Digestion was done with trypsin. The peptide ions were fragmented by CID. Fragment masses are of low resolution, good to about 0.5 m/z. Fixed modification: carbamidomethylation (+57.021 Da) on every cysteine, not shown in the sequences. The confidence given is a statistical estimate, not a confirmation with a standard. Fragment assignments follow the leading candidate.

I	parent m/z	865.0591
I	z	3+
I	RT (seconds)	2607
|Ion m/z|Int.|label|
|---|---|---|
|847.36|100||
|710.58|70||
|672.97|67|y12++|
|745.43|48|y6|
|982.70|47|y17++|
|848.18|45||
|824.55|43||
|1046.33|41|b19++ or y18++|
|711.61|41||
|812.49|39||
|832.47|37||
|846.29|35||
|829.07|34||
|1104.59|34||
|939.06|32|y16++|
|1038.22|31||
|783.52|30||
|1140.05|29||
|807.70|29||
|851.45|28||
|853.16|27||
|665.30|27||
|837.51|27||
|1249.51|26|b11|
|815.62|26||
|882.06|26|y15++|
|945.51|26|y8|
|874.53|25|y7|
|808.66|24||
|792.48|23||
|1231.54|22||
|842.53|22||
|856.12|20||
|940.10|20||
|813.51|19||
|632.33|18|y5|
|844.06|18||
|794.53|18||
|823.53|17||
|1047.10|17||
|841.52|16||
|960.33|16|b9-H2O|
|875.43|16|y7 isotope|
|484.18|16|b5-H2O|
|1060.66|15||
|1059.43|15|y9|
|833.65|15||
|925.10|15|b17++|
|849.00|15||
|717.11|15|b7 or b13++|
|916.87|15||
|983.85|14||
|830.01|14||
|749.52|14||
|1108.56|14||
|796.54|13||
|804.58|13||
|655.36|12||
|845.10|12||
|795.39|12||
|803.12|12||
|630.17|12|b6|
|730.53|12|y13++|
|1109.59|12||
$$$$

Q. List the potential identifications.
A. EGEADQSNFRDPSTNAELEVQEK (0.99)

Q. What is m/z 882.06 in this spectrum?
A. The signal at m/z 882.06 is annotated y15++: the last 15 residues (FRDPSTNAELEVQEK), charge 2+.

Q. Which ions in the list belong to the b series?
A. b6, b11 and b17.